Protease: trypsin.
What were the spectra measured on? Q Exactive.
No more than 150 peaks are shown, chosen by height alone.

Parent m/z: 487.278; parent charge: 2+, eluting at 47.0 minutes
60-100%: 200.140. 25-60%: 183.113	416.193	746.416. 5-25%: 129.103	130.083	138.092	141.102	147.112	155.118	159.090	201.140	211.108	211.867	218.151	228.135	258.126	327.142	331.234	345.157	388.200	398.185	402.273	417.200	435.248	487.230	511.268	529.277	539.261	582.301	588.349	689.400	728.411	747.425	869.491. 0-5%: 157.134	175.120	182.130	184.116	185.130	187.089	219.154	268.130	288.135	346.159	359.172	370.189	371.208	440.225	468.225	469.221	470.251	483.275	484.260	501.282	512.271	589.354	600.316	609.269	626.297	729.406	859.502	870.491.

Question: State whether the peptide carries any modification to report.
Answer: No, there is none to report.

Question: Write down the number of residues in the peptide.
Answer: Residue count: 9.

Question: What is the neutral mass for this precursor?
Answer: Neutral mass = 2 × (m/z − 1.00728) = 972.541 Da.

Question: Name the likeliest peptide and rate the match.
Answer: NLGTWAIAK - high, 99%

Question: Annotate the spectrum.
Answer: 129.103 = y1-H2O, 147.112 = y1, 157.134 = int. AI-CO, 159.090 = imm(W), 185.130 = int. AI, 200.140 = a2, 211.108 = b2-NH3, 218.151 = y2, 219.154 = y2 13C, 228.135 = b2, 258.126 = int. WA, 268.130 = b3-NH3, 288.135 = int. TW, 331.234 = y3, 345.157 = int. GTW, 346.159 = int. GTW 13C, 359.172 = int. TWA, 371.208 = int. WAI, 402.273 = y4, 416.193 = int. GTWA, 417.200 = int. GTWA 13C, 588.349 = y5, 589.354 = y5 13C, 626.297 = b6-NH3, 689.400 = y6, 728.411 = y7-H2O, 746.416 = y7, 747.425 = y7 13C, 859.502 = y8

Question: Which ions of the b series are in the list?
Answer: b2.